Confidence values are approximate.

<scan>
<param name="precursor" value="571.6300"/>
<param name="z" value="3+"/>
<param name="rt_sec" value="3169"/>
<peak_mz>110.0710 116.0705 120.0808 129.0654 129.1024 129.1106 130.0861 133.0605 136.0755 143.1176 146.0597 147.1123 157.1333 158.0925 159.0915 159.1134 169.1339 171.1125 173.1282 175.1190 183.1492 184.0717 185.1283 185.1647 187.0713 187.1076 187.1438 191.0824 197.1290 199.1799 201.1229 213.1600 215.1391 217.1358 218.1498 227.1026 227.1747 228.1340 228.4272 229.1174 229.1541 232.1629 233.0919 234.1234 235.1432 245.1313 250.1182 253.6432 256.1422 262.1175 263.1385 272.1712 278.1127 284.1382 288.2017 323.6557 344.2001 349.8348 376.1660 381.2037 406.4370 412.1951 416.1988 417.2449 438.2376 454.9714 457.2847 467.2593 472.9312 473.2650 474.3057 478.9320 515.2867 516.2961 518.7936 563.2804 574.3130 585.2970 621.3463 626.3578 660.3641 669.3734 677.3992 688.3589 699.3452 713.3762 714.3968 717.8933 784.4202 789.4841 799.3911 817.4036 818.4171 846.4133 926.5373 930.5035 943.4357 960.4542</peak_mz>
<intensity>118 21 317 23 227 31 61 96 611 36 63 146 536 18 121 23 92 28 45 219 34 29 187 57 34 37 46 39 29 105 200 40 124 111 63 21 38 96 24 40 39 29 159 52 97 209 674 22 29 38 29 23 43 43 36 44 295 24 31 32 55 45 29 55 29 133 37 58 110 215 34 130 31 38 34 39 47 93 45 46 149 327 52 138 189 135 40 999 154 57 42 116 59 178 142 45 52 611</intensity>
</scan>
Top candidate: N[+0.9840]YPPWQHTTLSVLR
Assignment confidence: toss-up
Also possible: NYPPWQHTTLSVLR selected as M+1 [toss-up]
Protein match: Leucine--tRNA ligase, cytoplasmic (LARS1, Q9P2J5); Location: 943-956; Precursor neutral mass: 1711.868 Da
Ion assignments for the first candidate: imm. H = 110.07, imm. Y = 136.08, y1-NH3 = 158.09, imm. W = 159.09, y1 = 175.12, y2 = 288.20, internal-PWQ = 412.20, y4-NH3 = 457.28, y4 = 474.31, y12^3 = 478.93, y9-H2O^2 = 518.79, y11-H2O^2 = 660.36, y11^2 = 669.37, y12^2 = 717.89, y7 = 789.48, y8 = 926.54

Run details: The sample was prepared from Homo sapiens. The enzyme used for digestion was trypsin. Ion dissociation was performed by HCD.